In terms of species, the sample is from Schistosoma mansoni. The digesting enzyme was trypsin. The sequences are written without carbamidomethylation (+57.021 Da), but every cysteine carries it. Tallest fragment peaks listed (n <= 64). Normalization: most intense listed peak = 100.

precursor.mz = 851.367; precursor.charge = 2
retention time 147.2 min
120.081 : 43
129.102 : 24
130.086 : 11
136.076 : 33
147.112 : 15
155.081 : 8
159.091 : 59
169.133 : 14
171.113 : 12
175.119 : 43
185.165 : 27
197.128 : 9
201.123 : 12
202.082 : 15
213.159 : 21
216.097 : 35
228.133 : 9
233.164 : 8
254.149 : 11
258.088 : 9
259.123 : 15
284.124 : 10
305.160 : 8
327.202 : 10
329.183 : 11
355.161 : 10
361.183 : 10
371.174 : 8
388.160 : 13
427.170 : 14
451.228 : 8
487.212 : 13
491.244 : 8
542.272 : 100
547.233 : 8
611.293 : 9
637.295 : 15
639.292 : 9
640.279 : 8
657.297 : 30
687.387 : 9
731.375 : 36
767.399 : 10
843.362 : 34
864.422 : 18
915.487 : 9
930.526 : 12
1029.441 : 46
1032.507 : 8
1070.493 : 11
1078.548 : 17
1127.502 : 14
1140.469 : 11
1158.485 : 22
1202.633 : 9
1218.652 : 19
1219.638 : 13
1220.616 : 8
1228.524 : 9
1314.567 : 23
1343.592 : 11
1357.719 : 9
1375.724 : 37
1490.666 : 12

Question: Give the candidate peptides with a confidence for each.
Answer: NSWGVEWGEN[Deamidated]GYFR
Confidence: 0.99

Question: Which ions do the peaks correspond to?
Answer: 542.272 (y4), 159.091 (immonium W), 1029.441 (y8), 175.119 (y1), 120.081 (immonium F), 843.362 (y7), 136.076 (immonium Y), 657.297 (y5), 1314.567 (y11), 1158.485 (y9), 202.082 (b2), 427.170 (b4-H2O), 388.160 (b3), 1140.469 (y9-H2O), 305.160 (y2-NH3), 640.279 (y5-NH3)

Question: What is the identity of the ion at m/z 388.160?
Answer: m/z 388.160 is assigned as b3, that is, the first 3 residues (NSW), charge 1+.

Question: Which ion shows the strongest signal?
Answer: m/z 542.272 represents y4, namely the last 4 residues (GYFR), charge 1+.

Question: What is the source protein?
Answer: Cathepsin L (CL1, Q26534), residues 286 to 299; the same sequence is also encoded elsewhere (other genes: 1).

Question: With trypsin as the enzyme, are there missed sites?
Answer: None.